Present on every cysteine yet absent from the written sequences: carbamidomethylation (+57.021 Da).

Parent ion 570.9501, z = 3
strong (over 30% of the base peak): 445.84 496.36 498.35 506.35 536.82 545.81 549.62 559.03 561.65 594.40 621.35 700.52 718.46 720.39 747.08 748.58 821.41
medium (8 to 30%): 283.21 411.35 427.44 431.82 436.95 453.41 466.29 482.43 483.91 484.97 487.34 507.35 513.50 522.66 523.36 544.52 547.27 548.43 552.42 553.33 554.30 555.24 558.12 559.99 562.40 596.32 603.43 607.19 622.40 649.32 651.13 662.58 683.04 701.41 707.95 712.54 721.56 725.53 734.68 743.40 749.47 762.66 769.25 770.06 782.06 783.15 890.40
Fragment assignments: y4 506.35, y5 +D 621.35, y6 +V 720.39, y7 +T 821.41, y7++ 411.35, y8++ +F 484.97, b5 596.32, b6 +F 743.40, b7 +F 890.40, b7++ 445.84, b8++ +T 496.36, b9++ +V 545.81, b10++ +D 603.43, b10-H2O++ 594.40, y4 iso1 507.35, y5 iso1 622.40, y6 iso1 721.56
Putative peptide: SLHEEFFTVDPVYK
ID confidence: very strong, 99%
Mods: none
Elemental formula: C81H115N17O24
Share of listed intensity explained: 27%
Bond coverage: 6 of 13
Measured neutral mass: 1709.828 Da
Stretches of unproven order: S1-E5, P11-K14

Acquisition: organism=Magallana gigas. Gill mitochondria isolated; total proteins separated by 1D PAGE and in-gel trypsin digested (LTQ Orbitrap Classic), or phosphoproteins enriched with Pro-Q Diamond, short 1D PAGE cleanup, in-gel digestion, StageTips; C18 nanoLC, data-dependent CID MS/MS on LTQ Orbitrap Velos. Sample conditions: material: gill mitochondria; extract: phosphoprotein-enriched mitochondrial proteins. Digestion of the proteins employed trypsin. Fragment tolerance: 0.5 m/z.